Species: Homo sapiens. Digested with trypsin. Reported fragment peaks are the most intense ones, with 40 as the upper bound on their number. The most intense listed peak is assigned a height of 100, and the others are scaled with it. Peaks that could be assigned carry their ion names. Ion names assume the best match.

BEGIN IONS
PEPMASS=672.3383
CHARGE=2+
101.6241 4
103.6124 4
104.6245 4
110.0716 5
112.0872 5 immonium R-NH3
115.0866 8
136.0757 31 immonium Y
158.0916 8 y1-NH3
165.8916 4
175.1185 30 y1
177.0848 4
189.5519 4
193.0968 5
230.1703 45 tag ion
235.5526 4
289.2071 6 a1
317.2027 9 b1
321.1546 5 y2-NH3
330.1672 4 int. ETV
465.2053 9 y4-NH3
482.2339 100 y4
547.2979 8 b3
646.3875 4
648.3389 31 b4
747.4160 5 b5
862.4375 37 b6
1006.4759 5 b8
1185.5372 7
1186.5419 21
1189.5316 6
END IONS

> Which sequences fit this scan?
[TMT6plex]-STETVDSGYR
Estimated confidence: near certain, 98%

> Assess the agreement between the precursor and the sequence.
By calculation the m/z is 672.3357, which means an error of +3.9 ppm.

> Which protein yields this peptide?
Axin-2 (AXIN2, Q9Y2T1), residues 263 to 272.

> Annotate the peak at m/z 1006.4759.
It is b8 at m/z 1006.4759: the first 8 residues (STETVDSG), charge 1+.